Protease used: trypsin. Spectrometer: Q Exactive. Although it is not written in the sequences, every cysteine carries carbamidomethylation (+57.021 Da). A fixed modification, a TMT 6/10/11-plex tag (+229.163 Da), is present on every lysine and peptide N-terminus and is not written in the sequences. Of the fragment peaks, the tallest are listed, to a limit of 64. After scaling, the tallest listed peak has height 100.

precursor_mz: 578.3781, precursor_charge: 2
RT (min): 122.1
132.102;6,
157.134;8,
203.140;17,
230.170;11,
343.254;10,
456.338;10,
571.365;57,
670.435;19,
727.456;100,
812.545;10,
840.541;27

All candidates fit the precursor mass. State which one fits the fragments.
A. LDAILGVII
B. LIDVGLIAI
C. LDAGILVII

The answer is B. The matched b and y ions number 2 for A, 8 for B and 2 for C.

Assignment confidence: 99%
Annotation: b5 at 727.456; b3 at 571.365; b6 at 840.541; b4 at 670.435; y2 at 203.140; cleaved tag at 230.170; b2 at 456.338; b1 at 343.254; a6 at 812.545; y1 at 132.102